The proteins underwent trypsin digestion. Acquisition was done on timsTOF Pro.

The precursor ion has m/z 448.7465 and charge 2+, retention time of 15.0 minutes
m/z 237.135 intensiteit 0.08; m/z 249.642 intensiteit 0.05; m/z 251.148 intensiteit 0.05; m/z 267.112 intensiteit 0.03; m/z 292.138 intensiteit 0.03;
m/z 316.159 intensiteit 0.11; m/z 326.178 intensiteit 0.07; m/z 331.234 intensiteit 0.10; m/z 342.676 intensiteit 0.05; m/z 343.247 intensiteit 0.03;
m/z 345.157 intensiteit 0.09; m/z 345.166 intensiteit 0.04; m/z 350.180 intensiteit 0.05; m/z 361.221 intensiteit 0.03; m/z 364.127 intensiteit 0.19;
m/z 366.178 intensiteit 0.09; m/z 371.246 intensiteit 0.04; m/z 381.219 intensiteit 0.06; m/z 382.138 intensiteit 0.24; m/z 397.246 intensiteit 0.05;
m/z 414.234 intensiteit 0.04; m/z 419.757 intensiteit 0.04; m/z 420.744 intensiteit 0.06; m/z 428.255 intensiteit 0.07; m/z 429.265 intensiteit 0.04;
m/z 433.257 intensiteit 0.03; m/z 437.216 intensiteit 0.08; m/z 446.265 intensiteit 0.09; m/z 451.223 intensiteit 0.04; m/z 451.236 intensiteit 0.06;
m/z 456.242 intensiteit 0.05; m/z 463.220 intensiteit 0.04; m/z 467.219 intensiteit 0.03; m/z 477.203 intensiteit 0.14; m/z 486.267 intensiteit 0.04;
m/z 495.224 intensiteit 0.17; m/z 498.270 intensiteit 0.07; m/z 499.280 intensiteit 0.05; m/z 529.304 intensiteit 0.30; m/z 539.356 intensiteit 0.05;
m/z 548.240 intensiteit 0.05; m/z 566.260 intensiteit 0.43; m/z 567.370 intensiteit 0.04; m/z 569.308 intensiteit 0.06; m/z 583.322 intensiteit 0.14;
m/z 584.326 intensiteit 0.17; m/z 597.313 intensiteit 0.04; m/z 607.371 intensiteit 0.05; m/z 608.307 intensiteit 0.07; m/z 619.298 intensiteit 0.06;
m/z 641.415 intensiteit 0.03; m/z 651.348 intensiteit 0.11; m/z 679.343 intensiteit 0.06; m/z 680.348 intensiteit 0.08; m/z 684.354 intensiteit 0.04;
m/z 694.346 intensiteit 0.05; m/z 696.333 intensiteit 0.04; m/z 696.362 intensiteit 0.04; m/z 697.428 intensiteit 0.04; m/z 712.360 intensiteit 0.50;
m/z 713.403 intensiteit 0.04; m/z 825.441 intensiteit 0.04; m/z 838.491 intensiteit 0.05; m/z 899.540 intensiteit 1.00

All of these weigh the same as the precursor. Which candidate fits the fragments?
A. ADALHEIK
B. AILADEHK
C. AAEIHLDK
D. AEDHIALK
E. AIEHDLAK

Which one? E, AIEHDLAK.

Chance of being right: 99%
What each peak is:
y3	331.234
y4	446.265
y5	583.322
y6	712.360
y7	825.441
b4	451.236
b5	566.260
b6	679.343
y4-H2O	428.255
y6-H2O	694.346
b5-H2O	548.240
a6	651.348
int. EHD-H2O	364.127
int. HDL	366.178
int. EHD	382.138
int. HDLA	437.216
int. IEHD	495.224